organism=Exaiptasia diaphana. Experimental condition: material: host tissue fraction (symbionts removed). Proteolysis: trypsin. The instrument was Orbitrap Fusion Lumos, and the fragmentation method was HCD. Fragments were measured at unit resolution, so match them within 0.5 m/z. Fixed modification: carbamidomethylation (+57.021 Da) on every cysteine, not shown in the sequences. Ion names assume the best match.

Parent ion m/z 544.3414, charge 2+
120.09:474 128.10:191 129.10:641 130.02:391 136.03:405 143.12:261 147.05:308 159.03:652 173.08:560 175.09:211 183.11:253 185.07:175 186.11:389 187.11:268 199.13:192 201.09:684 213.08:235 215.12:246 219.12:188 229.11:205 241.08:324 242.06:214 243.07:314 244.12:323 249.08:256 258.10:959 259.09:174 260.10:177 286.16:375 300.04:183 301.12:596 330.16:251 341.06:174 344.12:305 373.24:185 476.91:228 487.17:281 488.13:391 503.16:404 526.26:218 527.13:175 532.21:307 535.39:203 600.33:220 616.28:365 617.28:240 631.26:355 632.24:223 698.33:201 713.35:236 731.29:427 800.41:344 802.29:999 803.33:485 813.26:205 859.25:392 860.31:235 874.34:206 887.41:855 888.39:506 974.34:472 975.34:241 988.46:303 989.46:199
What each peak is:
mz,ion
147.05,y1
373.24,y3
600.33,y5
713.35,y6
800.41,y7
887.41,y8
988.46,y9
201.09,b2
488.13,b5
129.10,y1-H2O
183.11,b2-H2O
698.33,b7-NH3
173.08,a2
260.10,y2 or a3
535.39,precursor-H2O++
888.39,y8 M+1
989.46,y9 M+1
Sequence: VTSSLNILLK
How sure: 99%
Alternative assignments: none in contention
Theoretical neutral mass: 1086.6649 Da
Bond coverage: 7 of 9
Observed mass: 1086.668 Da
Order not shown by the fragments: N6-I7